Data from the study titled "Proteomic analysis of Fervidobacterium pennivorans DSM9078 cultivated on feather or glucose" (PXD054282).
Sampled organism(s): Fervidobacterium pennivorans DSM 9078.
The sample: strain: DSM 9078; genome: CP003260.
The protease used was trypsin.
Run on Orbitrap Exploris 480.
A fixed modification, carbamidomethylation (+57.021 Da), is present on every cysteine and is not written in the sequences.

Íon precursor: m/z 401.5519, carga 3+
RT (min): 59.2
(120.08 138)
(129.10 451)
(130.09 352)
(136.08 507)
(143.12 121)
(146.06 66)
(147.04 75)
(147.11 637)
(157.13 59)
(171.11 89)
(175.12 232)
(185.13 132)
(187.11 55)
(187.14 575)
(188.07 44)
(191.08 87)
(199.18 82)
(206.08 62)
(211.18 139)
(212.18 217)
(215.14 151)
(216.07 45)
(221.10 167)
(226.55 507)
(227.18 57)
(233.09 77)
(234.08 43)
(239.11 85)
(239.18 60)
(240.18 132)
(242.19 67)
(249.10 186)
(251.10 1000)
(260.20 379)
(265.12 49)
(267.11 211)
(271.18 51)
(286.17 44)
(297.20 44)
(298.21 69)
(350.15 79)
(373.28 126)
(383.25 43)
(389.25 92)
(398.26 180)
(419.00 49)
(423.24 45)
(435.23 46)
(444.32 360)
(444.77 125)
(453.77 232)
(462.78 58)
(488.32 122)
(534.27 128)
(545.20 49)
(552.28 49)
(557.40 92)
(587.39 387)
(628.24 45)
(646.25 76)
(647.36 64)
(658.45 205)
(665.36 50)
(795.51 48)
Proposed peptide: DYEHTIALLK
Assignment confidence: secure, 99%
Other candidates: -
Modified residues: none
Formula: C55H87N13O17
Mass error: -0.3 ppm
Protein match: Peptidase family protein (Ferpe_1344, H9UD28)
Position in protein: 318-327
Precursor neutral mass: 1201.634 Da
Order not shown by the fragments: D1-Y2
Peak assignments: 251.10 is a_2, 147.11 is y_1, 187.14 is y_3^2, 136.08 is imm. Y, 129.10 is y_1-18, 260.20 is y_2, 444.32 is y_4, 130.09 is y_1-17, 453.77 is y_8-18^2, 267.11 is int. EH, 658.45 is y_6, 249.10 is int. EH-18, 398.26 is y_7^2, 221.10 is int. HT-18, 215.14 is int. TI, 185.13 is int. IA, 373.28 is y_3, 389.25 is y_7-18^2, 557.40 is y_5, 239.11 is int. HT, 199.18 is int. LL-28, 646.25 is b_5, 298.21 is int. IAL, 242.19 is y_2-18, 157.13 is int. IA-28, 462.78 is y_8^2, 227.18 is int. LL, 545.20 is b_4, 795.51 is y_7, 423.24 is int. HTIA, 286.17 is int. TIA